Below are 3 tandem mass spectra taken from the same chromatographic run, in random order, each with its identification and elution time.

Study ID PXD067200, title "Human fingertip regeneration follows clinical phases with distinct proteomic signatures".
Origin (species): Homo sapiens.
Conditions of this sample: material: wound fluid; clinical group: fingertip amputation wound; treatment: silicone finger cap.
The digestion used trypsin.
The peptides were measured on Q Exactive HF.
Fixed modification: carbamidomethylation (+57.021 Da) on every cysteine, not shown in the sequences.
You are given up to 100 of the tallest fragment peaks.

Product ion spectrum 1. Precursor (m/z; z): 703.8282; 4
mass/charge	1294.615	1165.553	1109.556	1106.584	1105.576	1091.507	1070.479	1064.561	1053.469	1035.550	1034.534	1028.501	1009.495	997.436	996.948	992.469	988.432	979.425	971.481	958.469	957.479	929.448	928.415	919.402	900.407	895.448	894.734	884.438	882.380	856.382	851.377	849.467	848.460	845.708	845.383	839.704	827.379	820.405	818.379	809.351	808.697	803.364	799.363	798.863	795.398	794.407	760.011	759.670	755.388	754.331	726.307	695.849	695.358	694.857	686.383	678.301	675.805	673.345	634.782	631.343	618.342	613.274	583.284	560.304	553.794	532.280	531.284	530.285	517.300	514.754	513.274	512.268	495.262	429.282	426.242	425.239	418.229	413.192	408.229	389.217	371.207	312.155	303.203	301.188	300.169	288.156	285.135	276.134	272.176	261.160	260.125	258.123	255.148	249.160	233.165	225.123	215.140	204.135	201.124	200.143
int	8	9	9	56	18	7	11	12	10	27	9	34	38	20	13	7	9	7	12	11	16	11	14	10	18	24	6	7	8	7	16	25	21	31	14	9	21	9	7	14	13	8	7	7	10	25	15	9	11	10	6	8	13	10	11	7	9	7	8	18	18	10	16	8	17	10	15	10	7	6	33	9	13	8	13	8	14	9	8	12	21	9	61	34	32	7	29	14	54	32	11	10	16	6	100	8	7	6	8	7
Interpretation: LFQFHFHW[Oxidation]GSTNEHGSEHTVDGVK
Estimated probability: 90%
Alternatives: none in contention
Peak identities: 303.20: y3 | 418.23: y4 | 517.30: y5 | 618.34: y6 | 884.44: y8 | 971.48: y9 | 1028.50: y10 | 514.75: y10++ | 1165.55: y11 | 583.28: y11++ | 1294.62: y12 | 798.86: y15++ | 827.38: y16++ | 928.42: y17++ | 996.95: y18++ | 1070.48: y19++ | 759.67: y20+++ | 808.70: y21+++ | 851.38: y22+++ | 900.41: y23+++ | 261.16: b2 | 389.22: b3 | 673.35: b5 | 820.41: b6 | 957.48: b7 | 856.38: b22+++ | 818.38: y16-H2O++ | 919.40: y17-H2O++ | 988.43: y18-NH3++ | 371.21: b3-H2O | 233.17: a2 | 413.19: internal QFH | 760.01: y20+++ 13C | 799.36: y15++ 13C
Elution time: 60.5 minutes

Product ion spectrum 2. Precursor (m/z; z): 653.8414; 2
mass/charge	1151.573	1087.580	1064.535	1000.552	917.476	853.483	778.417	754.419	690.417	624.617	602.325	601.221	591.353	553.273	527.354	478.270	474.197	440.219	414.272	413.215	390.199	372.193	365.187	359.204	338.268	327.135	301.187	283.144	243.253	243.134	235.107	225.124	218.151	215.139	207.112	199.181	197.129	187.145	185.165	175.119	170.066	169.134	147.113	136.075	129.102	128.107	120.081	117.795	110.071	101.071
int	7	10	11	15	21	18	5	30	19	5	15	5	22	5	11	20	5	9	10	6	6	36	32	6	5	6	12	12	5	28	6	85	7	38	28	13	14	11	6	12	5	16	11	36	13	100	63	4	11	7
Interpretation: [Acetyl]-LSFYYLIM[Oxidation]AK
Estimated probability: 90%
Alternatives: none in contention
Peak identities: 147.11: y1 | 218.15: y2 | 365.19: y3 | 478.27: y4 | 591.35: y5 | 754.42: y6 | 917.48: y7 | 1064.54: y8 | 1151.57: y9 | 243.13: b2 | 390.20: b3 | 553.27: b4 | 129.10: y1-H2O | 301.19: y3-CH4SO | 414.27: y4-CH4SO | 527.35: y5-CH4SO | 690.42: y6-CH4SO | 853.48: y7-CH4SO | 1000.55: y8-CH4SO | 1087.58: y9-CH4SO | 225.12: b2-H2O | 372.19: b3-H2O | 128.11: a1 | 215.14: a2 | 207.11: internal SF-CO | 235.11: internal SF | 327.14: internal YY | 440.22: internal YYL | 120.08: immonium F | 136.08: immonium Y
Elution time: 101.5 minutes

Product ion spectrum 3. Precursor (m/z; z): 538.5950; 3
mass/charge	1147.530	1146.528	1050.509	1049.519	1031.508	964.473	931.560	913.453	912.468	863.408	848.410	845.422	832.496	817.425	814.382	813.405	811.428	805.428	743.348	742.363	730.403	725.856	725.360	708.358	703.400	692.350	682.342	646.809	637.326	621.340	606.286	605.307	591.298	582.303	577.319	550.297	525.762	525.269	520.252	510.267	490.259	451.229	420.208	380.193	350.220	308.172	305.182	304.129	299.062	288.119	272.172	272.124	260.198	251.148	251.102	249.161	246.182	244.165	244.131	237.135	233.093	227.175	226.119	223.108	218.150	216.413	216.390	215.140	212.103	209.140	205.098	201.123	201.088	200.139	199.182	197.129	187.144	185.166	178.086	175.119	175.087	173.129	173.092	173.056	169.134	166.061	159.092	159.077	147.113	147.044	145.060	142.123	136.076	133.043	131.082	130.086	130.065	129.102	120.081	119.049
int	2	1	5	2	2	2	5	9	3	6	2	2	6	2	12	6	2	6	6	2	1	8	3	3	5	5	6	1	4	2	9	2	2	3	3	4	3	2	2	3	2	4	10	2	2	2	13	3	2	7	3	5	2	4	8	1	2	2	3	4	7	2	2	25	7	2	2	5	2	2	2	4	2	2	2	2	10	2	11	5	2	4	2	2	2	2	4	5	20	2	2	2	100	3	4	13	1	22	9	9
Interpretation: YSAELHVAHWN[Deamidated]SAK
Estimated probability: 99%
Alternatives: none in contention
Peak identities: 147.11: y1 | 218.15: y2 | 305.18: y3 | 420.21: y4 | 606.29: y5 | 743.35: y6 | 814.38: y7 | 913.45: y8 | 1050.51: y9 | 525.76: y9++ | 582.30: y10++ | 682.34: y12++ | 725.86: y13++ | 251.10: b2 | 129.10: y1-H2O | 130.09: y1-NH3 | 200.14: y2-H2O | 201.12: y2-NH3 | 233.09: b2-H2O | 304.13: b3-H2O | 223.11: a2 | 131.08: internal SA-CO | 159.08: internal SA | 173.09: internal AE-CO | 201.09: internal AE | 209.14: internal HV-CO | 237.14: internal HV | 251.15: internal LH | 288.12: internal SAE | 308.17: internal HVA | 350.22: internal LHV | 380.19: internal ELH | 451.23: internal AELH | 136.08: immonium Y | 159.09: immonium W
Elution time: 52.3 minutes